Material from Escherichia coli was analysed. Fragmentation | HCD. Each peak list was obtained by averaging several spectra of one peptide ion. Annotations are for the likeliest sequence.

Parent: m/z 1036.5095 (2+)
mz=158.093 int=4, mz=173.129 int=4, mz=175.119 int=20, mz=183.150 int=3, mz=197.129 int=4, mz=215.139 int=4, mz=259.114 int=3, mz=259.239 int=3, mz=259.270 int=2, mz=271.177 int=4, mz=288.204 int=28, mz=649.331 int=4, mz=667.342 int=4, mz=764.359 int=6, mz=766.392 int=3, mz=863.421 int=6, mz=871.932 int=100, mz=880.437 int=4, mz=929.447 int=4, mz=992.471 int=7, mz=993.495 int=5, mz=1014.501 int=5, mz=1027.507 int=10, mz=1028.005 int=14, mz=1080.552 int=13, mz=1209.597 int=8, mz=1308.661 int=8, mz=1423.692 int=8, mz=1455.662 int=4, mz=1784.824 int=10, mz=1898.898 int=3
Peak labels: 158.093 -> y1-NH3 | 175.119 -> y1 | 197.129 -> b2-H2O | 215.139 -> b2 | 271.177 -> y2-NH3 | 288.204 -> y2 | 649.331 -> b5 | 764.359 -> b6 | 766.392 -> y6 | 863.421 -> b7 | 871.932 -> y14^2 | 880.437 -> y7 | 929.447 -> y15^2 | 992.471 -> b8 | 1027.507 -> parent-H2O^2 | 1028.005 -> parent-NH3^2 | 1080.552 -> y9 | 1209.597 -> y10 | 1308.661 -> y11 | 1423.692 -> y12 | 1784.824 -> b15
Suggested sequence: ITDYRDVESLNMFAELR
Probability correct: 99%
Monoisotopic mass: 2071.0044 Da | Intensity explained: 88% | Taxon: Escherichia coli | Residues the ladder does not order: I1-T2, Y4-R5, S9-L10, M12-E15